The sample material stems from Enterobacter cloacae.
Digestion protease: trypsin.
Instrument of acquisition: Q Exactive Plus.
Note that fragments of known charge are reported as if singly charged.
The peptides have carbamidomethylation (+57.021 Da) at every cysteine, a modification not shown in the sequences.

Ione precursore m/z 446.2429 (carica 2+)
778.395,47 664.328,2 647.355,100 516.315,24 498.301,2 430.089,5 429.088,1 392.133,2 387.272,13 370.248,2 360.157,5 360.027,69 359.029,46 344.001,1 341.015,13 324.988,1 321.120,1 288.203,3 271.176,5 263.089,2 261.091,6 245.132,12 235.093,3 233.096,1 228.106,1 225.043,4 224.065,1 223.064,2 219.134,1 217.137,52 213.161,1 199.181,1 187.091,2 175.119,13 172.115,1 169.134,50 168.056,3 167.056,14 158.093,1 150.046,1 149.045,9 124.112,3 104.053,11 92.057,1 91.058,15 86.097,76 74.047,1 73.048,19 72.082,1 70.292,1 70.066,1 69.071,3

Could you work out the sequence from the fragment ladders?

Neutral mass 890.471 Da (precursor m/z 446.2429, 2+).

y ladder, read from the C-terminal end, beginning with water plus a proton (19.018):
y1 175.119: +156.101 = R
y2 288.203: +113.084 = L/I
y3 387.272: +99.069 = V
y4 516.315: +129.043 = E
y5 647.355: +131.040 = M
y6 778.395: +131.040 = M
Delta mass, final y ion to intact peptide (MH+): 113.08 = L/I

Sequence matched: IMMEVIR (theoretical mass 890.472 Da). Caveat: nothing in these steps tells L from I.

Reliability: 0.99
Annotated peaks: [(647.36, "y(5)"), (86.10, "immonium L/I"), (217.14, "a(2)"), (778.40, "y(6)"), (516.32, "y(4)"), (387.27, "y(3)"), (175.12, "y(1)"), (245.13, "b(2)"), (104.05, "immonium M"), (261.09, "int ME"), (360.16, "int MEV"), (271.18, "y(2)-NH3"), (288.20, "y(2)"), (235.09, "int MM-CO"), (263.09, "int MM"), (370.25, "y(3)-NH3"), (392.13, "int MME"), (498.30, "y(4)-H2O"), (233.10, "int ME-CO"), (158.09, "y(1)-NH3"), (72.08, "immonium V"), (213.16, "int VI")]